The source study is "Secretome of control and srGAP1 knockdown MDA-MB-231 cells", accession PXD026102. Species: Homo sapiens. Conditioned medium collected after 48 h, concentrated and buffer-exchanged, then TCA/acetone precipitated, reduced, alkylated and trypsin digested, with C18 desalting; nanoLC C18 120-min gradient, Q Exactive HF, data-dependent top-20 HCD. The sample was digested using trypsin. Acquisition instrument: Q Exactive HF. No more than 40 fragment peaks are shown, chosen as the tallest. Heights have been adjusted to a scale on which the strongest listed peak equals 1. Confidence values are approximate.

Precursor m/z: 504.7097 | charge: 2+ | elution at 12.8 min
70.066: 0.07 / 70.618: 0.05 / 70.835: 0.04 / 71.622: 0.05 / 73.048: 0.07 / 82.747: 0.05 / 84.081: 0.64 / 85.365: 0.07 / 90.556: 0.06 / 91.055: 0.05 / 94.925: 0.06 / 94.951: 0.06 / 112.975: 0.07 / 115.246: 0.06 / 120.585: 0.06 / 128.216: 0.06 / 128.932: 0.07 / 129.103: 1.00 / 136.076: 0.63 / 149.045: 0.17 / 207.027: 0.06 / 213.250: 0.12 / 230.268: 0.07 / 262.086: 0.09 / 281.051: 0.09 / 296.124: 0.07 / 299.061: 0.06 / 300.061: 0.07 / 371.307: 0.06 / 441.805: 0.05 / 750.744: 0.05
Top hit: TC[Carbamidomethyl]EQAEDR
Probability: 60%
Precursor neutral mass: 1007.405 Da
Ion assignments:
| m/z | ion |
|---|---|
| 262.086 | b2 +TC[Carbamidomethyl] |